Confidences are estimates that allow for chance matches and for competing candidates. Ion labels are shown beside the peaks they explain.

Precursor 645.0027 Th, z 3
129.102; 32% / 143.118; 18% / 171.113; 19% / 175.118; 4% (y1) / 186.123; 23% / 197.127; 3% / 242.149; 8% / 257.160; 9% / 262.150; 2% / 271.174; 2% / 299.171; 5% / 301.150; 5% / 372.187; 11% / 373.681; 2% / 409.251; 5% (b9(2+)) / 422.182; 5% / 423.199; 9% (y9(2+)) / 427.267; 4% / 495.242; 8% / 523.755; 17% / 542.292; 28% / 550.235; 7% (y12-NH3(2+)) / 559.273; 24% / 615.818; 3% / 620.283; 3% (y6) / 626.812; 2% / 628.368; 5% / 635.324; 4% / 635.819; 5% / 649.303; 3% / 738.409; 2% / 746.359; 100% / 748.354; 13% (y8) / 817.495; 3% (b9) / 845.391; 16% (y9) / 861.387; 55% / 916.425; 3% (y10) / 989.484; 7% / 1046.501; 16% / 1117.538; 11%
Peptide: LPKPPAAAAAEAPGAGAGMER
Assignment confidence: 0.90
Other candidates: none
Modifications: none
Elemental formula: C83H137N25O26S
Calculated monoisotopic mass: 1931.9887 Da
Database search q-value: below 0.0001
Taxon: Mus musculus
Precursor neutral mass: 1931.986 Da

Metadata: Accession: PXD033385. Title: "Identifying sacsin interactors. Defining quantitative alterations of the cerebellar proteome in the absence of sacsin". The study covers Homo sapiens and Mus musculus. Experimental condition: strain: C57BL/6; material: cerebellum; genotype: wild type; extract: whole tissue lysate (8 M urea); method: Orbitrap Exploris 480. Cleaved with trypsin. Fragmentation | HCD.